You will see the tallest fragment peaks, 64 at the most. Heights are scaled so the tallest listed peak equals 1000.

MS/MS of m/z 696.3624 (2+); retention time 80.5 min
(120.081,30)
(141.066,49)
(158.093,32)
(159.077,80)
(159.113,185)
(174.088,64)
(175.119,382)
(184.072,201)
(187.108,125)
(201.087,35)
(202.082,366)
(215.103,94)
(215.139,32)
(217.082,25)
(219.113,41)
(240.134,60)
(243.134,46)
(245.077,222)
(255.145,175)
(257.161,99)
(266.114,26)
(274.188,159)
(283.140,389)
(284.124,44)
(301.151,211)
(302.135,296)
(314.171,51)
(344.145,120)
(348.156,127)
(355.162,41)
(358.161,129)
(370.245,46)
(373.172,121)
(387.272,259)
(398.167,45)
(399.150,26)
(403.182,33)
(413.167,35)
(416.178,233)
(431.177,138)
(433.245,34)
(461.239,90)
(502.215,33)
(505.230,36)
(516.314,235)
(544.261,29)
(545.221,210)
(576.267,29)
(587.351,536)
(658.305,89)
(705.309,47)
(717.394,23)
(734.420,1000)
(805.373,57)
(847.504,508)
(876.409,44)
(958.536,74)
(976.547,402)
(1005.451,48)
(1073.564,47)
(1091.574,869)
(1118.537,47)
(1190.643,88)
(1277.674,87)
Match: (carb)-ASVDELFAEIVR (confidence 99%)
Modifications: carbamylation on the N-terminus; Molecular formula: C61H98N16O21; Precursor error: +0.7 ppm; Intensity explained: 91%; Bonds covered: 11 of 11; Measured neutral mass: 1390.710 Da; Order not fixed by the main ion series: none
Ions assigned:
y6: 734.420
y9: 1091.574
y5: 587.351
y7: 847.504
y8: 976.547
b3-H2O: 283.140
y1: 175.119
b2: 202.082
internal SVD: 302.135
y3: 387.272
y4: 516.314
b4: 416.178
internal DE: 245.077
b3: 301.151
b5: 545.221
b2-H2O: 184.072
internal SV-CO: 159.113
y2: 274.188
internal SVDE: 431.177
internal DEL: 358.161
internal FAE: 348.156
internal SV: 187.108
internal VDE: 344.145
y2-NH3: 257.161
internal VD: 215.103
internal ELFA: 461.239
b6: 658.305
y10: 1190.643
y11: 1277.674
y8-H2O: 958.536
a2: 174.088
b7: 805.373
internal AEI: 314.171
b9: 1005.451
b10: 1118.537
y9-H2O: 1073.564
internal EL: 243.134
y3-NH3: 370.245
b4-H2O: 398.167
b8: 876.409
internal SVD-H2O: 284.124
internal FA: 219.113
internal DELF: 505.230
internal AE: 201.087
y1-NH3: 158.093
internal EL-CO: 215.139
imm. F: 120.081
internal DE-CO: 217.082
y6-NH3: 717.394

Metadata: Species sampled: Homo sapiens. Experimental condition: clinical group: histologically normal; time: adult; material: CD4+ T cells; extract: basic reversed-phase peptide fractionation; method: basic reversed-phase fractionation, LTQ Orbitrap Elite; fraction: 21. Digestion protease: trypsin. Ions fragmented via HCD.